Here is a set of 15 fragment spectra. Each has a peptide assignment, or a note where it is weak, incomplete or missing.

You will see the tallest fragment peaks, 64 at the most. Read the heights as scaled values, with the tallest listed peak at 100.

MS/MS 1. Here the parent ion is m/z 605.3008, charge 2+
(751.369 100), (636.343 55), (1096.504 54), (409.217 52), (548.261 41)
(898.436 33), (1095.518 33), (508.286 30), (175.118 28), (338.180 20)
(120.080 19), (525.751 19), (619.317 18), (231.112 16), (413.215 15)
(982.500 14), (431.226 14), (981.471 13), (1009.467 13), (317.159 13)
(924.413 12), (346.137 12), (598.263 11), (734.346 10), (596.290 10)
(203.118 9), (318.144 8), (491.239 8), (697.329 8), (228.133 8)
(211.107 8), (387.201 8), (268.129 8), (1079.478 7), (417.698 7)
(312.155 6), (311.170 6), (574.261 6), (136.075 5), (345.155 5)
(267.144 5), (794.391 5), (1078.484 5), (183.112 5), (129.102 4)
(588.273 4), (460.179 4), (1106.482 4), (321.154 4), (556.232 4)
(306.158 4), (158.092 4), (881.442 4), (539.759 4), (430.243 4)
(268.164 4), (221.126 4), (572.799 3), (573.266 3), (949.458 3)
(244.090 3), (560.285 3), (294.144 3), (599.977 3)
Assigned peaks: 175.12 = y(1), 338.18 = y(2), 409.22 = y(3), 508.29 = y(4), 636.34 = y(5), 751.37 = y(6), 898.44 = y(7), 1096.50 = y(9), 211.11 = b(2), 312.16 = b(3), 158.09 = y(1)-NH3, 321.15 = y(2)-NH3, 619.32 = y(5)-NH3, 734.35 = y(6)-NH3, 981.47 = y(8)-H2O, 491.24 = y(8)-H2O++, 1078.48 = y(9)-H2O, 1079.48 = y(9)-NH3, 294.14 = b(3)-H2O, 556.23 = b(5)-H2O, 183.11 = a(2), 596.29 = precursor-H2O++, 228.13 = internal-QV, 244.09 = internal-DQ, 346.14 = internal-N[Ammonia-loss]TF, 120.08 = imm. F, 136.08 = imm. Y
Candidate peptides:
#1 IN[Ammonia-loss]TFDQVAYR - 0.70
Measured neutral mass: 1208.587 Da

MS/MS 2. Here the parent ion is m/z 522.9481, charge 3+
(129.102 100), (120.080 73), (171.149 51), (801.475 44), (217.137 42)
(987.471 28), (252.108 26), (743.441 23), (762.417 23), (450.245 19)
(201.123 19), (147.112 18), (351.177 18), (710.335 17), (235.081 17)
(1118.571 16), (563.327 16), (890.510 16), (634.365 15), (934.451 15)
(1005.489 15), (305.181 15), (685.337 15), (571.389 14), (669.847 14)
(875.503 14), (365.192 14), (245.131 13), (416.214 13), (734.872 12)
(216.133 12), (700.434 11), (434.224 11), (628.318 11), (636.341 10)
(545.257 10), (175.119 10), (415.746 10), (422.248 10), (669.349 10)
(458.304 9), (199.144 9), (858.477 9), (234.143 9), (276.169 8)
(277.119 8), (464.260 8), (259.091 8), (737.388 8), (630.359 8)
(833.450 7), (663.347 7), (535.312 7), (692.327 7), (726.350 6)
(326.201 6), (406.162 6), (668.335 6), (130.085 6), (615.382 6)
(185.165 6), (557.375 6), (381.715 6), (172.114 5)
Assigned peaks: 147.11 = y(1), 234.14 = y(2), 305.18 = y(3), 434.22 = y(4), 545.26 = y(5), 692.33 = y(6), 199.14 = b(2), 450.25 = b(4), 563.33 = b(5), 634.37 = b(6), 762.42 = b(7), 381.72 = b(7)++, 875.50 = b(8), 129.10 = y(1)-H2O, 130.09 = y(1)-NH3, 216.13 = y(2)-H2O, 416.21 = y(4)-H2O, 987.47 = y(9)-NH3, 858.48 = b(8)-NH3, 171.15 = a(2), 422.25 = a(4), 351.18 = internal-VNH, 365.19 = internal-NHI, 464.26 = internal-VNHI, 120.08 = imm. F
Candidate peptides:
#1 VVNHIAQLFE[Dehydrated]EASK - 0.75
#2 VVNHIAQLFEE[Dehydrated]ASK - 0.15
Measured neutral mass: 1565.822 Da

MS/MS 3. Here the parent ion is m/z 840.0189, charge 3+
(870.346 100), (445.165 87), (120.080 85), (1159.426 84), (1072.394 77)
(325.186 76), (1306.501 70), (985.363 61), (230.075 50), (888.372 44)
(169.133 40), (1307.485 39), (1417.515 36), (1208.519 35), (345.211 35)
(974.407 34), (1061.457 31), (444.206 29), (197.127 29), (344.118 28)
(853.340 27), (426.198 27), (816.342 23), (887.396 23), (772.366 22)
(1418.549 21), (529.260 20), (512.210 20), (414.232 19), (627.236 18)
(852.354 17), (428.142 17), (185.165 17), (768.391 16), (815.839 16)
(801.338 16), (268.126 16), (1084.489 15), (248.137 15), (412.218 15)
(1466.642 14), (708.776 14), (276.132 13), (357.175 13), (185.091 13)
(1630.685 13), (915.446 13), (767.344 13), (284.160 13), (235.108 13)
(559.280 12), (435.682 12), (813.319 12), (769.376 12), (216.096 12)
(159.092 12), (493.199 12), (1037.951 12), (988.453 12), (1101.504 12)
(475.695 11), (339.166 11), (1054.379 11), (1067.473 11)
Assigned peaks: 345.21 = y(3), 512.21 = y(4), 627.24 = y(5), 813.32 = y(6), 870.35 = y(7), 985.36 = y(8), 1072.39 = y(9), 1159.43 = y(10), 1306.50 = y(11), 1630.69 = y(14), 815.84 = y(14)++, 230.08 = b(2), 344.12 = b(3), 445.17 = b(4), 801.34 = b(8), 888.37 = b(9), 1084.49 = b(11), 414.23 = y(4)-H3PO4, 529.26 = y(5)-H3PO4, 772.37 = y(7)-H3PO4, 887.40 = y(8)-H3PO4, 444.21 = y(8)-H3PO4++, 974.41 = y(9)-H3PO4, 1054.38 = y(9)-H2O, 1061.46 = y(10)-H3PO4, 1208.52 = y(11)-H3PO4, 1417.52 = y(12)-NH3, 708.78 = y(12)-H2O++, 988.45 = y(19)-H3PO4++, 428.14 = b(4)-NH3, 1067.47 = b(11)-NH3, 169.13 = internal-PV-CO, 185.09 = internal-PS, 197.13 = internal-PV, 216.10 = internal-NT, 235.11 = internal-FS, 248.14 = internal-QF-CO, 276.13 = internal-QF, 284.16 = internal-SPV, 325.19 = internal-PVQ, 357.18 = internal-PSTA, 412.22 = internal-SPVQ, 120.08 = imm. F, 159.09 = imm. W, 816.34 = y(14)++ isotope
Candidate peptides:
#1 NDNTPSTASPVQFSSDGWDS[Phospho]PTK - 0.95
Calculated mass: 2517.0333 Da
Share of listed intensity explained: 82%
Measured neutral mass: 2517.035 Da

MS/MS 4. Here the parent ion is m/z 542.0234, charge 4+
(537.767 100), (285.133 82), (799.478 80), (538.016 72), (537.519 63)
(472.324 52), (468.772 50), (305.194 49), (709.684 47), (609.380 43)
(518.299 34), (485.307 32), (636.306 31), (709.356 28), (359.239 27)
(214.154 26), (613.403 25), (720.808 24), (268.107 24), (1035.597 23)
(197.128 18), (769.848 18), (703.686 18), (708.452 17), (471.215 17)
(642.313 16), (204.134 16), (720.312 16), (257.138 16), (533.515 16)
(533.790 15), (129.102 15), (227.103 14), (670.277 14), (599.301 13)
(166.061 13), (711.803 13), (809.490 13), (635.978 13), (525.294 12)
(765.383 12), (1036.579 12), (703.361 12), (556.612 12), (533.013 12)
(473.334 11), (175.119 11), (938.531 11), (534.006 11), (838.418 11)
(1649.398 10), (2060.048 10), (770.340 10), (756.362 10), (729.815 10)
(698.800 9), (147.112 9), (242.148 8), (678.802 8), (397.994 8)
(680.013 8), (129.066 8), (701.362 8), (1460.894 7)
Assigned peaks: 175.12 = y(1), 359.24 = y(3), 472.32 = y(4), 609.38 = y(5), 305.19 = y(5)++, 708.45 = y(6), 809.49 = y(7), 938.53 = y(8), 1035.60 = y(9), 518.30 = y(9)++, 765.38 = y(13)++, 599.30 = y(15)+++, 242.15 = b(2), 636.31 = b(5), 678.80 = b(11)++, 670.28 = b(11)-NH3++, 720.31 = b(12)-H2O++, 720.81 = b(12)-NH3++, 769.85 = b(13)-H2O++, 770.34 = b(13)-NH3++, 214.15 = a(2), 537.52 = precursor-H2O++++, 537.77 = precursor-NH3++++, 227.10 = internal-PE, 538.02 = precursor-NH3++++ isotope
Candidate peptides:
#1 QIQEHEQNTPETVHLIAR and a sodium ion in place of a proton (+21.982 Da), position not fixed by the fragments - 0.90
Measured neutral mass: 2164.064 Da

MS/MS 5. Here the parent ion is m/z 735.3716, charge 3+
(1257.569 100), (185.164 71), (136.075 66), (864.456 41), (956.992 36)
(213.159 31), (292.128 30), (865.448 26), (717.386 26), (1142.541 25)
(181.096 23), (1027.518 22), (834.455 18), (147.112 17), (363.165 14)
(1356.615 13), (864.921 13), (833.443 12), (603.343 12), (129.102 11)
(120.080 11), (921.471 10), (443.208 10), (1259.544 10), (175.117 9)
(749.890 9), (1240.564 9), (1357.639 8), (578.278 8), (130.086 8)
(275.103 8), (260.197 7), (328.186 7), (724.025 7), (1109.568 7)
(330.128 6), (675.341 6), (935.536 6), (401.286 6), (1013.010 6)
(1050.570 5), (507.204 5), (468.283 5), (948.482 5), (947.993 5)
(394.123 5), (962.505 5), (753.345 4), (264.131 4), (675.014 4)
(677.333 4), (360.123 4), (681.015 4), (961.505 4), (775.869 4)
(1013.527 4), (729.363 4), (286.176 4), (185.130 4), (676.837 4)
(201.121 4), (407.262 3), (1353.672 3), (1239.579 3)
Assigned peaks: 147.11 = y(1), 260.20 = y(2), 407.26 = y(3), 935.54 = y(8), 468.28 = y(8)++, 1050.57 = y(9), 749.89 = y(13)++, 864.92 = y(15)++, 921.47 = y(16)++, 956.99 = y(17)++, 681.02 = y(18)+++, 292.13 = b(2), 363.17 = b(3), 129.10 = y(1)-H2O, 130.09 = y(1)-NH3, 947.99 = y(17)-H2O++, 948.48 = y(17)-NH3++, 275.10 = b(2)-NH3, 264.13 = a(2), 729.36 = precursor-H2O+++, 286.18 = internal-ALT, 120.08 = imm. F, 136.08 = imm. Y
Candidate peptides:
#1 YQALTEPSELDTGKELFIK with a sodium ion in place of a proton (+21.982 Da); the site is not settled - 0.90
Measured neutral mass: 2203.093 Da

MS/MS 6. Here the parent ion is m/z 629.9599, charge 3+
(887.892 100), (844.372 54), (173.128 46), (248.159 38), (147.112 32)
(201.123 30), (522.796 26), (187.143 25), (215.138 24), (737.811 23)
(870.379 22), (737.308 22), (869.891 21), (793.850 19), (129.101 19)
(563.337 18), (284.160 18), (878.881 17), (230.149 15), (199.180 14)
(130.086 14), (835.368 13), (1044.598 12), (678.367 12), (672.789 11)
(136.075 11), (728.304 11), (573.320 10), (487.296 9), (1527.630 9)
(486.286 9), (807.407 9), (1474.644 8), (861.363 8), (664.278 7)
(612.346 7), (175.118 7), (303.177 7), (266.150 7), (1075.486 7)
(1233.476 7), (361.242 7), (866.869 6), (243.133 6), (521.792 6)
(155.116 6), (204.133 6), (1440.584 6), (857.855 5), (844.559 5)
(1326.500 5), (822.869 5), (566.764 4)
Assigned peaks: 147.11 = y(1), 248.16 = y(2), 361.24 = y(3), 563.34 = y(5), 678.37 = y(6), 807.41 = y(7), 672.79 = y(11)++, 737.31 = y(12)++, 793.85 = y(13)++, 844.37 = y(14)++, 887.89 = y(15)++, 201.12 = b(2), 1527.63 = b(13), 129.10 = y(1)-H2O, 130.09 = y(1)-NH3, 230.15 = y(2)-H2O, 664.28 = y(11)-NH3++, 728.30 = y(12)-H2O++, 835.37 = y(14)-H2O++, 878.88 = y(15)-H2O++, 284.16 = b(3)-H2O, 173.13 = a(2), 187.14 = internal-TL-CO, 215.14 = internal-TL, 243.13 = internal-LE, 737.81 = y(12)++ isotope
Candidate peptides:
#1 ISTLEEEQEEDTTITK with a sodium ion in place of a proton (+21.982 Da) (unlocalised) - 0.90
Measured neutral mass: 1886.858 Da

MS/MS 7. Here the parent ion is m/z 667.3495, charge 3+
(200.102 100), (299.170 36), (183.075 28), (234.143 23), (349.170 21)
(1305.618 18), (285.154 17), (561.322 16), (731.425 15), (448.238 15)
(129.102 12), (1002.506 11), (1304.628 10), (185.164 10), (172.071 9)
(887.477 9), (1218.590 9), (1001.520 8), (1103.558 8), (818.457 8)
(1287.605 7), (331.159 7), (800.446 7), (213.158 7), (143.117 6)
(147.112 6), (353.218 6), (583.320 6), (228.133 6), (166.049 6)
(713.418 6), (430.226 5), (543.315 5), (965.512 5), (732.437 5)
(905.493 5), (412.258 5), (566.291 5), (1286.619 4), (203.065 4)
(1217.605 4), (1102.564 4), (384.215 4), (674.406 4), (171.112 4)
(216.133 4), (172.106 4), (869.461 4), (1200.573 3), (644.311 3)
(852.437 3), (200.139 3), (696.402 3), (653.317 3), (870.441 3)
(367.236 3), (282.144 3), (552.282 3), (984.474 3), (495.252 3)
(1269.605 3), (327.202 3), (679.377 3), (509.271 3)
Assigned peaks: none
Candidate peptides: no peptide assigned
Measured neutral mass: 1999.027 Da

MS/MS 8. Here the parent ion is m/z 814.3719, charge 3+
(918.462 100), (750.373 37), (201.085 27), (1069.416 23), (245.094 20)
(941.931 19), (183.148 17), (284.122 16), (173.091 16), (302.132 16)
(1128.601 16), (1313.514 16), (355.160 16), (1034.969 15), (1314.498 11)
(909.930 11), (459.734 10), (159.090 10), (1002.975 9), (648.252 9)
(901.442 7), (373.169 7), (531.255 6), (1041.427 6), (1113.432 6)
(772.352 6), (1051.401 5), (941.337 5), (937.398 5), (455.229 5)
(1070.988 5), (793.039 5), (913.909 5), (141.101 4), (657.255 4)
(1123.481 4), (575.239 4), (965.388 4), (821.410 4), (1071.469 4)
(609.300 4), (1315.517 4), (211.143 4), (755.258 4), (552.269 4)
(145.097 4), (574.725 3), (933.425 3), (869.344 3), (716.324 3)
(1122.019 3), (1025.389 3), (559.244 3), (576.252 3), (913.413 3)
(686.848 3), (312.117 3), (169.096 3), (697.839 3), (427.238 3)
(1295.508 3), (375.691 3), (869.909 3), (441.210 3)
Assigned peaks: 552.27 = y(4), 750.37 = y(6), 375.69 = y(6)++, 821.41 = y(7), 918.46 = y(8), 459.73 = y(8)++, 1128.60 = y(10), 686.85 = y(12)++, 869.91 = y(16)++, 913.41 = y(17)++, 941.93 = y(18)++, 1034.97 = y(19)++, 201.09 = b(2), 302.13 = b(3), 373.17 = b(4), 559.24 = b(5), 1069.42 = b(11), 1313.51 = b(13), 901.44 = y(8)-NH3, 909.93 = y(18)-CH4SO++, 933.43 = y(18)-NH3++, 284.12 = b(3)-H2O, 355.16 = b(4)-H2O, 1051.40 = b(11)-H2O, 1295.51 = b(13)-H2O, 173.09 = a(2), 531.26 = a(5), 793.04 = precursor-CH4SO+++, 141.10 = internal-PA-CO, 169.10 = internal-PA, 183.15 = internal-PL-CO, 211.14 = internal-PL, 245.09 = internal-PM[Oxidation], 455.23 = internal-PM[Oxidation]PL, 159.09 = imm. W, 913.91 = y(17)++ isotope
Candidate peptides:
#1 AETAWGSGDATPM[Oxidation]PLPAPTNQYK, carrying a sodium ion in place of a proton (+21.982 Da) at an undetermined site - 0.85
Measured neutral mass: 2440.094 Da

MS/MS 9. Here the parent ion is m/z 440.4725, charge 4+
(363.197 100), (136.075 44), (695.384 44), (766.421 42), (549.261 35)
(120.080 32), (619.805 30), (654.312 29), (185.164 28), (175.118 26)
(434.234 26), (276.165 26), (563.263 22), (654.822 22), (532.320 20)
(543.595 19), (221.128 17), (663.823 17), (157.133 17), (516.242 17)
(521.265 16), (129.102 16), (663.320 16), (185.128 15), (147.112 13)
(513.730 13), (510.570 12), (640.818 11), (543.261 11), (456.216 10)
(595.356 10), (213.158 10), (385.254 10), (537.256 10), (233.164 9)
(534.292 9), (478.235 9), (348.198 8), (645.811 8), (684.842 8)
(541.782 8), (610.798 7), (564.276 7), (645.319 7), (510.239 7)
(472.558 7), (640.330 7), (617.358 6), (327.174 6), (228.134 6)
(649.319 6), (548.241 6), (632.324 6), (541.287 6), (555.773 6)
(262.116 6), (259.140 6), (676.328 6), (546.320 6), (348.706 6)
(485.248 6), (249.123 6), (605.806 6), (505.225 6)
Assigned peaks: 175.12 = y(1), 276.17 = y(2), 363.20 = y(3), 434.23 = y(4), 521.27 = y(5), 516.24 = y(13)+++, 549.26 = y(14)+++, 213.16 = b(2), 619.81 = b(10)++, 663.32 = b(11)++, 259.14 = y(2)-NH3, 610.80 = b(10)-H2O++, 654.31 = b(11)-H2O++, 185.16 = a(2), 228.13 = internal-VQ, 120.08 = imm. F, 663.82 = b(11)++ isotope
Candidate peptides:
#1 IVDKLVQQFESASTR plus a calcium ion in place of two protons (+37.947 Da), site not determined - 0.90
Measured neutral mass: 1757.861 Da

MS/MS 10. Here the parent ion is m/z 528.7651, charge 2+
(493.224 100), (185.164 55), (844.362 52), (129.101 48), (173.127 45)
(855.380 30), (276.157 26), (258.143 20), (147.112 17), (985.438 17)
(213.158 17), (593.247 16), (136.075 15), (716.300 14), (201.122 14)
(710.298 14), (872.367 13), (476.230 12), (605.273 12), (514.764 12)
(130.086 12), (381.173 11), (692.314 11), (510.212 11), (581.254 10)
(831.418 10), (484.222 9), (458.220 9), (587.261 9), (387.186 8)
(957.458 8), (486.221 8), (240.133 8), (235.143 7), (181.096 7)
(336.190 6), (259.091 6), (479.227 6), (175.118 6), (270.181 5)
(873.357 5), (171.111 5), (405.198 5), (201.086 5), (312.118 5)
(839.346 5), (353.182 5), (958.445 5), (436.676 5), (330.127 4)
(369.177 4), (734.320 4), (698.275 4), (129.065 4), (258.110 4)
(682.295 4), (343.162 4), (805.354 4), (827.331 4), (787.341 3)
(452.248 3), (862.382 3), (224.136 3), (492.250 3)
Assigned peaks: 147.11 = y(1), 276.16 = y(2), 405.20 = y(3), 476.23 = y(4), 605.27 = y(5), 716.30 = y(6), 787.34 = y(7), 844.36 = y(8), 957.46 = y(9), 479.23 = y(9)++, 213.16 = b(2), 270.18 = b(3), 452.25 = b(5), 129.10 = y(1)-H2O, 130.09 = y(1)-NH3, 258.14 = y(2)-H2O, 387.19 = y(3)-H2O, 458.22 = y(4)-H2O, 587.26 = y(5)-H2O, 827.33 = y(8)-NH3, 185.16 = a(2), 312.12 = internal-AE[Dehydrated]E, 330.13 = internal-EAE, 353.18 = internal-LGAE[Dehydrated]
Candidate peptides:
#1 VLGAE[Dehydrated]EAEEK - 0.75
#2 VLGAEE[Dehydrated]AEEK - 0.05
Measured neutral mass: 1055.516 Da

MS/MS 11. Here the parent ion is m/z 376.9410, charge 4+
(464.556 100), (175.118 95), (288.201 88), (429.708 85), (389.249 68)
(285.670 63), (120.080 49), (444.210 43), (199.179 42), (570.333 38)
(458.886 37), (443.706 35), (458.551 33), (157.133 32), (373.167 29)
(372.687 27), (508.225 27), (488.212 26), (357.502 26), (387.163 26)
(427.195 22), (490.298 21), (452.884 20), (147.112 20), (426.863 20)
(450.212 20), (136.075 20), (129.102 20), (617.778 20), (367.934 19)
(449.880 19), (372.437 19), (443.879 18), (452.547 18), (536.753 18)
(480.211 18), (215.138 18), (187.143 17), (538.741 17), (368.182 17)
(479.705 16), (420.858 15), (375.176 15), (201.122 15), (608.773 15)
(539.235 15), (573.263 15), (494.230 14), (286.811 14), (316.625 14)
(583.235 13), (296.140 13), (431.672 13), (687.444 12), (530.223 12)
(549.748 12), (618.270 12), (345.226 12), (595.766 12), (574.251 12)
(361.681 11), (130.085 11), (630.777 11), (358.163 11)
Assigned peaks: 175.12 = y(1), 288.20 = y(2), 389.25 = y(3), 490.30 = y(4), 426.86 = y(10)+++, 464.56 = y(11)+++, 443.71 = b(7)++, 508.23 = b(8)++, 630.78 = y(10)-H2O++, 549.75 = b(9)-H2O++, 199.18 = a(2), 372.44 = precursor-H2O++++, 372.69 = precursor-NH3++++, 427.20 = y(10)+++ isotope
Candidate peptides:
#1 IILNEQHETTIR plus a calcium ion in place of two protons (+37.947 Da), site not determined - 0.90
Measured neutral mass: 1503.735 Da

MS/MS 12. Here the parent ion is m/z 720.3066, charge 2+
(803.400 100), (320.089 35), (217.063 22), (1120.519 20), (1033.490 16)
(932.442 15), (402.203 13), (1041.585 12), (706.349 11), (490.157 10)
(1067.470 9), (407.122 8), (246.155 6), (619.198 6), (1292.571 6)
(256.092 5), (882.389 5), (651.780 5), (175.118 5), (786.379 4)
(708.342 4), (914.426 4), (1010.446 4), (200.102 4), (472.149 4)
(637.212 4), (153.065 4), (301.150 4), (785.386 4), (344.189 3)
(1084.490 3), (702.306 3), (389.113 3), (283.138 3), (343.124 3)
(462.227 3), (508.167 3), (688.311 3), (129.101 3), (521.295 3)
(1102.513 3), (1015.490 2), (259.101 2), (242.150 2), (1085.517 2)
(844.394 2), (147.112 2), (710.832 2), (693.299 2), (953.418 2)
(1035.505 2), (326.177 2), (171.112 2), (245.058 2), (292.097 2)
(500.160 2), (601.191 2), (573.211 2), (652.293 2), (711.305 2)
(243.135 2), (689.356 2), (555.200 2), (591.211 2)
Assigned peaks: 175.12 = y(1), 246.16 = y(2), 462.23 = y(4), 706.35 = y(6), 803.40 = y(7), 402.20 = y(7)++, 932.44 = y(8), 1033.49 = y(9), 1120.52 = y(10), 1292.57 = y(11), 320.09 = b(2), 407.12 = b(3), 508.17 = b(4), 637.21 = b(5), 785.39 = y(7)-H2O, 786.38 = y(7)-NH3, 914.43 = y(8)-H2O, 1102.51 = y(10)-H2O, 256.09 = b(2)-CH4SO, 343.12 = b(3)-CH4SO, 389.11 = b(3)-H2O, 490.16 = b(4)-H2O, 573.21 = b(5)-CH4SO, 619.20 = b(5)-H2O, 292.10 = a(2), 688.31 = precursor-CH4SO++, 711.31 = precursor-H2O++
Candidate peptides:
#1 M[Oxidation]D[Carbamidomethyl]STEPPFSEAR - 0.75
Measured neutral mass: 1438.599 Da

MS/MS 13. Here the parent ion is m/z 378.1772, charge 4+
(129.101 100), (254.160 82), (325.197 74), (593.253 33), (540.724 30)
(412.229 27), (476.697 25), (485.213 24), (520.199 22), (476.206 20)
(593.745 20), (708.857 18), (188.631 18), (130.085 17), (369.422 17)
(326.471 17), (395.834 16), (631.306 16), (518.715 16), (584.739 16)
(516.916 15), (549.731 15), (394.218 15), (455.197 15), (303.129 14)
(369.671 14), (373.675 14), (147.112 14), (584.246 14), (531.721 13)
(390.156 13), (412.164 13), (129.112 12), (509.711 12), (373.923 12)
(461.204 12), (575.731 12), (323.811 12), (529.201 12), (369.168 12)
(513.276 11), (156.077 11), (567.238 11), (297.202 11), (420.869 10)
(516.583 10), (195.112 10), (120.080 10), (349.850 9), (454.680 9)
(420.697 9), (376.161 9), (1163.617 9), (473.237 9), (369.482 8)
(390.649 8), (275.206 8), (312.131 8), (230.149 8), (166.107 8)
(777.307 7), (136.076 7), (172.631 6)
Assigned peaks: 147.11 = y(1), 275.21 = y(2), 188.63 = y(3)++, 485.21 = y(8)++, 323.81 = y(8)+++, 549.73 = y(9)++, 593.25 = y(10)++, 395.83 = y(10)+++, 254.16 = b(2), 325.20 = b(3), 412.23 = b(4), 455.20 = b(12)+++, 129.10 = y(1)-H2O, 130.09 = y(1)-NH3, 476.21 = y(8)-H2O++, 476.70 = y(8)-NH3++, 540.72 = y(9)-H2O++, 584.25 = y(10)-H2O++, 584.74 = y(10)-NH3++, 394.22 = b(4)-H2O, 129.11 = a(1), 297.20 = a(3), 373.68 = precursor-H2O++++, 373.92 = precursor-NH3++++, 230.15 = internal-TK
Candidate peptides:
#1 RPASEEAPEETKK and a calcium ion in place of two protons (+37.947 Da), position not fixed by the fragments - 0.90
Measured neutral mass: 1508.680 Da

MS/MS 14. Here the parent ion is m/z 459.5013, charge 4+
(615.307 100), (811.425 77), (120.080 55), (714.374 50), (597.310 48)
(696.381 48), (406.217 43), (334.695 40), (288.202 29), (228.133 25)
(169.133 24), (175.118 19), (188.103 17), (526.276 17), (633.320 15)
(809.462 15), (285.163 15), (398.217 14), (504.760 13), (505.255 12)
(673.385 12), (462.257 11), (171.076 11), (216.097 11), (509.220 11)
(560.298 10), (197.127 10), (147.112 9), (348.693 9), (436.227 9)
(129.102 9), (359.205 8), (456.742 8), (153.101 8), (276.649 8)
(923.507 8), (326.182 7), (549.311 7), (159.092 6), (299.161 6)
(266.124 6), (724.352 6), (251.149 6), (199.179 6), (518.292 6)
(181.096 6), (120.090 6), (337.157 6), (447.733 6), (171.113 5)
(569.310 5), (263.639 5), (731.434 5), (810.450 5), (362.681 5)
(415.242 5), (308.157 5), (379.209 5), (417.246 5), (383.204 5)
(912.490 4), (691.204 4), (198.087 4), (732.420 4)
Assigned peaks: 175.12 = y(1), 288.20 = y(2), 417.25 = y(3), 518.29 = y(4), 615.31 = y(5), 308.16 = y(5)++, 714.37 = y(6), 811.43 = y(7), 406.22 = y(7)++, 456.74 = y(8)++, 398.22 = b(3), 526.28 = b(4), 263.64 = b(4)++, 597.31 = b(5), 299.16 = b(5)++, 696.38 = b(6), 348.69 = b(6)++, 809.46 = b(7), 923.51 = b(8), 462.26 = b(8)++, 447.73 = y(8)-H2O++, 504.76 = y(9)-H2O++, 505.26 = y(9)-NH3++, 169.13 = internal-PV-CO, 171.11 = internal-AV, 188.10 = internal-NT-CO, 197.13 = internal-PV, 198.09 = internal-NT-H2O, 216.10 = internal-NT, 228.13 = internal-LN, 251.15 = internal-LH, 266.12 = internal-HQ, 379.21 = internal-LHQ, 436.23 = internal-HQAV, 120.08 = imm. F
Candidate peptides:
#1 FLHQAVLNTPVD[Dehydrated]TEIR - 0.80
#2 FLHQAVLNTPVDT[Dehydrated]EIR - 0.05
Measured neutral mass: 1833.976 Da

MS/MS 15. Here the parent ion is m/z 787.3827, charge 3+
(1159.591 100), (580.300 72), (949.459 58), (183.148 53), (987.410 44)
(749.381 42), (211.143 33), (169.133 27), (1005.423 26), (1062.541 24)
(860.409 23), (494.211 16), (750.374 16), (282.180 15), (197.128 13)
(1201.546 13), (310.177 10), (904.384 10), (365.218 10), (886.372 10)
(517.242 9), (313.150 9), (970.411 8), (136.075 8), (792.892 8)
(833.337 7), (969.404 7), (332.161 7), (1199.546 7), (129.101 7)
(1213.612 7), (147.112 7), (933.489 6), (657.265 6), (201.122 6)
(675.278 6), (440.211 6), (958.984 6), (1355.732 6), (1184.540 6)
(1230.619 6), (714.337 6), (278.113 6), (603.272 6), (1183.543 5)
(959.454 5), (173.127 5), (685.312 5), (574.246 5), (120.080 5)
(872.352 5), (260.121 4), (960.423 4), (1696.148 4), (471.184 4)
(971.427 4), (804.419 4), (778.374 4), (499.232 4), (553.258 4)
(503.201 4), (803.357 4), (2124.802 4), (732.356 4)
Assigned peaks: 147.11 = y(1), 310.18 = y(2), 553.26 = y(4), 749.38 = y(6), 949.46 = y(8), 1062.54 = y(9), 1159.59 = y(10), 580.30 = y(10)++, 1355.73 = y(12), 260.12 = b(3), 517.24 = b(5), 833.34 = b(9), 904.38 = b(10), 1005.42 = b(11), 1201.55 = b(13), 129.10 = y(1)-H2O, 732.36 = y(6)-NH3, 860.41 = y(7)-H2O, 313.15 = b(4)-H2O, 499.23 = b(5)-H2O, 886.37 = b(10)-H2O, 987.41 = b(11)-H2O, 1183.54 = b(13)-H2O, 169.13 = internal-PV-CO, 183.15 = internal-PL-CO, 197.13 = internal-PV, 211.14 = internal-PL, 282.18 = internal-PLA, 440.21 = internal-T[Formyl]PVN, 603.27 = internal-PVNEY, 136.08 = imm. Y, 1184.54 = b(13)-H2O isotope
Candidate peptides:
#1 TGTAWGSGDATPVPLAT[Formyl]PVNEYK - 0.90
Calculated mass: 2359.1332 Da
Share of listed intensity explained: 77%
Measured neutral mass: 2359.126 Da

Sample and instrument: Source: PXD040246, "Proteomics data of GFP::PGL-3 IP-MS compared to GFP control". The sample was prepared from Caenorhabditis elegans. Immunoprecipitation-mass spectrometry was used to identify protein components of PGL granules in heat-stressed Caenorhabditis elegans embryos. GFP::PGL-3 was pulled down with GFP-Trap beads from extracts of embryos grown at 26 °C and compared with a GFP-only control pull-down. The sample: material: embryos; treatment: heat stress (26 °C); extract: GFP-Trap immunoprecipitation. Proteins were subjected to digestion with trypsin. Instrument = Orbitrap Exploris 480; fragmentation = HCD.